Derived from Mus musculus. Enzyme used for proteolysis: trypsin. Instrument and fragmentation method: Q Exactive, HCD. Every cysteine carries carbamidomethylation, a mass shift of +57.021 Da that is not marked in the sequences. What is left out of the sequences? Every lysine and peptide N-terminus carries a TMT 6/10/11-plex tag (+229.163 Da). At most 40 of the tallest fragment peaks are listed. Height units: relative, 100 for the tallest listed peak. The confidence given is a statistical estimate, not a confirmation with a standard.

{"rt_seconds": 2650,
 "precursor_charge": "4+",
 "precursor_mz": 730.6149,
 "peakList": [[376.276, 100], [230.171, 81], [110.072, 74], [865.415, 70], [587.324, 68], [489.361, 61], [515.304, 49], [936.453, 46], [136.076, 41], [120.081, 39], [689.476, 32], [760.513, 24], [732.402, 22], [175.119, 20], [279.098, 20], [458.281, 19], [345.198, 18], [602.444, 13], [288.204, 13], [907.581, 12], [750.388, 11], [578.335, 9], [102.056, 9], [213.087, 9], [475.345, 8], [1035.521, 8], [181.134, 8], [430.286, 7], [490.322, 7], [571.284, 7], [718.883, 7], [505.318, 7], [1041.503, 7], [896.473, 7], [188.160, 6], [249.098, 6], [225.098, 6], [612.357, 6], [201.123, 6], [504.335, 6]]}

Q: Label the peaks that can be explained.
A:
376.28 y1
489.36 y2
602.44 y3
689.48 y4
760.51 y5
907.58 y6
345.20 b1
458.28 b2
587.32 b3
750.39 b4
865.42 b5
936.45 b6
1035.52 b7
430.29 a2
201.12 internal-SI
279.10 internal-YD
102.06 immonium E
110.07 immonium H
120.08 immonium F
136.08 immonium Y
230.17 whole tag

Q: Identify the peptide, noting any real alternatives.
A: DIEYDAVEGDQHNCHFASILK [very strong]

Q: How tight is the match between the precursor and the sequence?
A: The error is +1.0 ppm, given a calculated m/z of 730.6141.